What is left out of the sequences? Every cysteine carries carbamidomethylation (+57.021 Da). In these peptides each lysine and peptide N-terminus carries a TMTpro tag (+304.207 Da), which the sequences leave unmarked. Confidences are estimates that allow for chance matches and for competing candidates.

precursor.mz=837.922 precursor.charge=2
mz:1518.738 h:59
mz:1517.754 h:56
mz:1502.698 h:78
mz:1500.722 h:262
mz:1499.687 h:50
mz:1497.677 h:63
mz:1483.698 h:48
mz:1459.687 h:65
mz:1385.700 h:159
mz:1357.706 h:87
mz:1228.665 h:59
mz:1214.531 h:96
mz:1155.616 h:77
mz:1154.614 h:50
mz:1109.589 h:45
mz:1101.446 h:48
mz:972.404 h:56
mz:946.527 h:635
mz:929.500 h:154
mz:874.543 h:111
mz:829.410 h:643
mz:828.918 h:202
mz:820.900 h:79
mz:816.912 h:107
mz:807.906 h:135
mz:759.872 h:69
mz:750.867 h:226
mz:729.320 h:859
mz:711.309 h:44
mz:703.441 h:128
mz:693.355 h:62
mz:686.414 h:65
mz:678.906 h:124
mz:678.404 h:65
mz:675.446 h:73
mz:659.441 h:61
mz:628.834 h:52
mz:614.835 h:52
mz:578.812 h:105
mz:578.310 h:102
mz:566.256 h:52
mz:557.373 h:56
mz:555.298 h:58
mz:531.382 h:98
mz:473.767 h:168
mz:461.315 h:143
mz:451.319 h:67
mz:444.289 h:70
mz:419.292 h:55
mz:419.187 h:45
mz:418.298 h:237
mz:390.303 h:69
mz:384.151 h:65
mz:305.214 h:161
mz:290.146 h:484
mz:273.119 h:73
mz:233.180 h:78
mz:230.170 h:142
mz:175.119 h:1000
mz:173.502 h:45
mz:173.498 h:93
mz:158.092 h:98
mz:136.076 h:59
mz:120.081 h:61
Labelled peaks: [(175.119, "y1 +R"), (290.146, "y2 +D"), (419.187, "y3 +E"), (566.256, "y4 +F"), (729.320, "y5 +Y"), (972.404, "y7 +QD"), (1101.446, "y8 +E"), (1214.531, "y9 +I"), (461.315, "b1 +R"), (703.441, "b3 +IE"), (946.527, "b5 +QD"), (473.767, "b5^2+"), (1109.589, "b6 +Y"), (555.298, "b6^2+"), (628.834, "b7^2+ +F"), (1385.700, "b8 +E"), (693.355, "b8^2+"), (1500.722, "b9 +D"), (750.867, "b9^2+"), (158.092, "y1-17"), (273.119, "y2-17"), (711.309, "y5-18"), (557.373, "b2-17"), (686.414, "b3-17"), (929.500, "b5-17"), (1483.698, "b9-17"), (675.446, "a3"), (1357.706, "a8"), (828.918, "precursor-18^2+"), (829.410, "precursor-17^2+"), (120.081, "immonium F"), (136.076, "immonium Y"), (305.214, "whole tag")]
Interpretation: RIEQDYFEDR (prob. 99%)
Molecular formula: C67[13C]7H112N18[15N]2O24 | Theoretical neutral mass: 1673.8334 Da | Share of listed intensity explained: 71% | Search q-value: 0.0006 | From protein: Metaxin-2 (Mtx2, F7FAZ7) | Residues: 248-257 | Protein's organism: Rattus norvegicus | Order not fixed by the main ion series: Q4-D5

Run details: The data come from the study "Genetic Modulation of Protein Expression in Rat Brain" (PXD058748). Sample source (organism): Rattus norvegicus. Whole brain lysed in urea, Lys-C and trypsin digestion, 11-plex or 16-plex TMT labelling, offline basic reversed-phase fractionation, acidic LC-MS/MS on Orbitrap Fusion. Recorded for this sample: material: whole brain. The peptides result from digestion with trypsin. Fragmentation: HCD; instrument: Orbitrap Fusion.